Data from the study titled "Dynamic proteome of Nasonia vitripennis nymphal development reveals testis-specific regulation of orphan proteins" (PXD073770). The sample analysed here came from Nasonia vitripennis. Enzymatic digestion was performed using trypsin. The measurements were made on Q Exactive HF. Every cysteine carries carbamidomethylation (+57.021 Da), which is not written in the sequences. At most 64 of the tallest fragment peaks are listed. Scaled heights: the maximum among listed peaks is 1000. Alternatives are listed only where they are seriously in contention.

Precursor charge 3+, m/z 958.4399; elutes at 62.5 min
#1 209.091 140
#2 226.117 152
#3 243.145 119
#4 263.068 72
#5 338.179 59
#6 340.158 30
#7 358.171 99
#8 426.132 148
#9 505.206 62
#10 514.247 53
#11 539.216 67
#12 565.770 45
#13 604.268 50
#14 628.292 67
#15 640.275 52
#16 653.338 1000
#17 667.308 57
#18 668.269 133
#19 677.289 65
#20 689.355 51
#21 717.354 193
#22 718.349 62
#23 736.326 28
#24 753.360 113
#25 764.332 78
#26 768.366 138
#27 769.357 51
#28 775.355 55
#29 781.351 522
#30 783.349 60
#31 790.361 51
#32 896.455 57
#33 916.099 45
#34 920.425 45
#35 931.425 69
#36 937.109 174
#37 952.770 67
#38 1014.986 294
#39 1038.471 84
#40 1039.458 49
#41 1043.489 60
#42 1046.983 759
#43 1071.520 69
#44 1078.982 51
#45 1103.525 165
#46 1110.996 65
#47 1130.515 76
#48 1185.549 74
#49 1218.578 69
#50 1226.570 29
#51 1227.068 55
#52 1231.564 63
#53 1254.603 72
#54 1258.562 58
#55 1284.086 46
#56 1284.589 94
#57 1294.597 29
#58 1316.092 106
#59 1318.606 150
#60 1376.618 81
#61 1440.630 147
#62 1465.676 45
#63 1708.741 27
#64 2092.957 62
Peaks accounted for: y2 (338.18), y5 (653.34), y6 (768.37), y7 (896.46), y8 (1043.49), y9 (1130.52), y9²⁺ (565.77), y10 (1231.56), y11 (1318.61), y12 (1465.68), y13²⁺ (790.36), y14 (1708.74), y18 (2092.96), y18²⁺ (1046.98), y19²⁺ (1103.53), y21²⁺ (1258.56), y22²⁺ (1316.09), y23³⁺ (920.43), b2 (243.15), b3 (358.17), b4 (505.21), b5 (668.27), b6 (781.35), b11 (1294.60), b19²⁺ (1111.00), y11-CH4SO (1254.60), y18-CH4SO²⁺ (1014.99), y18-NH3²⁺ (1038.47), y19-CH4SO²⁺ (1071.52), y21-CH4SO²⁺ (1226.57), y22-CH4SO²⁺ (1284.09), b2-NH3 (226.12), b3-H2O (340.16), b5-CH4SO (604.27), b6-CH4SO (717.35), b6-NH3 (764.33), b13-H2O²⁺ (769.36), a5 (640.28), a6 (753.36), p-CH4SO³⁺ (937.11), p-NH3³⁺ (952.77), int(DM(ox)) (263.07), int(DM(ox)Y) (426.13), int(PSSLE) (514.25), int(DM(ox)YI) (539.22), int(PSSLEN) (628.29), y21-CH4SO²⁺+i (1227.07), y22-CH4SO²⁺+i (1284.59)
ID: NKDM(ox)YIPSSLENFSTSM(ox)KDPAFYR, 0.99
Modified residues: oxidation on M4 and oxidation on M17; Calculated mass: 2872.3048 Da; Precursor mass error: -2.4 ppm; Cleavages seen: 17 of 23; Protein: Uncharacterized protein (A0A7M7TCF4); Organism: Nasonia vitripennis; Precursor neutral mass: 2872.298 Da; Order taken from the database: P7-L10, P20-F22, Y23-R24